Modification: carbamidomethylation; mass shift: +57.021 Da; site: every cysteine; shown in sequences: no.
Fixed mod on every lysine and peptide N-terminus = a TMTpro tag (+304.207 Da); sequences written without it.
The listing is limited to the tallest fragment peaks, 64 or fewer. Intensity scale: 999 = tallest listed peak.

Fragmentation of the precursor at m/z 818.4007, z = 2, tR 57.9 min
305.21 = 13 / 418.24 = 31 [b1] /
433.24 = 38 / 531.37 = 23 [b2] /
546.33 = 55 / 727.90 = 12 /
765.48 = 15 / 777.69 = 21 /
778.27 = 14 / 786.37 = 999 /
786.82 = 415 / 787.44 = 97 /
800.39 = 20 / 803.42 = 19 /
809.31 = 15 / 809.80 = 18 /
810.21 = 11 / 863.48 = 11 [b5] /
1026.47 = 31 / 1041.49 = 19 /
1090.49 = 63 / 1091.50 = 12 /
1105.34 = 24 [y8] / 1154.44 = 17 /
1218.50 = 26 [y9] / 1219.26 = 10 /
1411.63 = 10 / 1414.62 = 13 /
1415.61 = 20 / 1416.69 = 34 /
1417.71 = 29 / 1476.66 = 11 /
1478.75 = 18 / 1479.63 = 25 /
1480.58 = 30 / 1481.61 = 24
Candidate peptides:
  LLSNMM[Oxidation]CQYR 85%
  LLSNM[Oxidation]MCQYR 5%
The fragments leave the site open.
Modified residues: oxidation on M6 | Monoisotopic mass: 1634.7903 Da | From protein: Proteasome subunit beta type-8 (PSMB8, P28062) | Location: 154-163 | Protein's organism: Homo sapiens | Measured neutral mass: 1634.787 Da | Stretches of unproven order: S3-M5, M6-R10

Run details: Sample source (organism): Homo sapiens. The sample: strain: Ramos; material: cells; extract: streptavidin enrichment of probe-labelled proteins (protein-directed ABPP); method: TMT multiplex, MS3, Orbitrap; multiplexed conditions: DMSO or competitors FWG-1A, FWG-1B, FWG-2A, FWG-2B (50 µM, 3 h) followed by alkyne probes FWG-3A, FWG-3B, FWG-4A, FWG-4B (10 µM, 1 h); fraction: 10. The proteins underwent trypsin digestion. The fragments were produced by CID. MS2 resolution: low (0.5 m/z tolerance).